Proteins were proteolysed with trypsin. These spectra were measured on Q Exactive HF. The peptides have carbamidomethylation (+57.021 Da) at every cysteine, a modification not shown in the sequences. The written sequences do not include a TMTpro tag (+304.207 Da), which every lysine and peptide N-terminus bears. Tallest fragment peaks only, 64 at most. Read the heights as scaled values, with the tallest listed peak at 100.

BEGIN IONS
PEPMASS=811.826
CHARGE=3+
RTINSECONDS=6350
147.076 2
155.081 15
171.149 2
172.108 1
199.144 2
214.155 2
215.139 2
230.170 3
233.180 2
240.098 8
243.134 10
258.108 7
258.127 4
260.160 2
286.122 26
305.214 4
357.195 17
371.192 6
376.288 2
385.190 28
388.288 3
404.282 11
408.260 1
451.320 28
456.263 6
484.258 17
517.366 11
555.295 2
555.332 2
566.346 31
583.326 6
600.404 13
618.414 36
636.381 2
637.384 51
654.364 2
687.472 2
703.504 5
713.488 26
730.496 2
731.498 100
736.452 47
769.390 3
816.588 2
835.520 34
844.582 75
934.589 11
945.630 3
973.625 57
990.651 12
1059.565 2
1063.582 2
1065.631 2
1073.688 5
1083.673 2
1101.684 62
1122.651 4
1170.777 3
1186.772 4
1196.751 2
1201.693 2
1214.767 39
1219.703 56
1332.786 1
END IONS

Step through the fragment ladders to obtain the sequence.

Neutral mass 2432.456 Da (precursor m/z 811.826, 3+).

Starting from water plus a proton (19.018), the y series reads from the C-terminus:
y1 451.320: +432.302 = K(+304.21)
y2 566.346: +115.026 = D
y3 637.384: +71.038 = A
y4 736.452: +99.068 = V
y5 835.520: +99.068 = V
y6 934.589: +99.069 = V
y7 1065.631: +131.042 = M
y8 1122.651: +57.020 = G
y9 1219.703: +97.052 = P
y10 1332.786: +113.083 = L/I
Remaining mass between the last y ion and MH+: 1100.68 = an unresolved gap

b series | from N-terminus | start H+ (1.007):
b1 404.282: +403.275 = V with the terminal +304.21
b2 517.366: +113.084 = L/I
b3 618.414: +101.048 = T
b4 731.498: +113.084 = L/I
b5 844.582: +113.084 = L/I
b6 973.625: +129.043 = E
b7 1101.684: +128.059 = Q
b8 1214.767: +113.083 = L/I

The peptide VLTILEQIPGMVVVADK is the match, with a theoretical mass of 2432.457 Da. Telling L from I takes more than these masses.

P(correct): 99%
Marked peaks:
m/z 155.081: int. PG
m/z 171.149: int. VV-CO
m/z 199.144: int. VV
m/z 215.139: int. LT
m/z 240.098: int. EQ-H2O
m/z 243.134: int. LE
m/z 258.108: int. EQ
m/z 286.122: int. PGM
m/z 305.214: intact tag
m/z 371.192: int. LEQ
m/z 376.288: a1
m/z 385.190: int. PGMV
m/z 404.282: b1
m/z 451.320: y1
m/z 484.258: int. PGMVV
m/z 517.366: b2
m/z 566.346: y2
m/z 583.326: int. PGMVVV
m/z 600.404: b3-H2O
m/z 618.414: b3
m/z 637.384: y3
m/z 703.504: a4
m/z 713.488: b4-H2O
m/z 731.498: b4
m/z 736.452: y4
m/z 816.588: a5
m/z 835.520: y5
m/z 844.582: b5
m/z 934.589: y6
m/z 945.630: a6
m/z 973.625: b6
m/z 1065.631: y7
m/z 1073.688: a7
m/z 1083.673: b7-H2O
m/z 1101.684: b7
m/z 1122.651: y8
m/z 1186.772: a8
m/z 1196.751: b8-H2O
m/z 1201.693: y9-H2O
m/z 1214.767: b8
m/z 1219.703: y9
m/z 1332.786: y10